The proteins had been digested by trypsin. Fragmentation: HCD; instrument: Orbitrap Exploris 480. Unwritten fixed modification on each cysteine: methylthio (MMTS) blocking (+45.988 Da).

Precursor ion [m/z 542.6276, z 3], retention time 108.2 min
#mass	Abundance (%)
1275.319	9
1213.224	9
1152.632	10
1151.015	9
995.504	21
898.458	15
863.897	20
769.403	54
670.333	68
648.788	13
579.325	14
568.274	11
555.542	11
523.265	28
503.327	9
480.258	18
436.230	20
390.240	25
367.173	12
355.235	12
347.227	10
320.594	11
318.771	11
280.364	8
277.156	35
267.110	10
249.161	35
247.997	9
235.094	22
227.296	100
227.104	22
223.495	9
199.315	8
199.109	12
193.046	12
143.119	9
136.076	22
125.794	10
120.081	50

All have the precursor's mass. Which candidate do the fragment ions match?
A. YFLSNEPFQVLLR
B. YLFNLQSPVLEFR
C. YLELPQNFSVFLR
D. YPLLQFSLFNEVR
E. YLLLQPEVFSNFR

Answer: E, YLLLQPEVFSNFR. Totals of matched b and y ions: 0 for A, 1 for B, 1 for C, 0 for D and 9 for E.

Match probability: 99%
Matched peaks:
120.08: imm. F
136.08: imm. Y
199.11: internal-PE-CO
227.10: internal-PE
249.16: a2
277.16: b2
355.24: internal-LLQ
390.24: b3
436.23: y3
503.33: b4
523.27: y4
670.33: y5
769.40: y6
898.46: y7
995.50: y8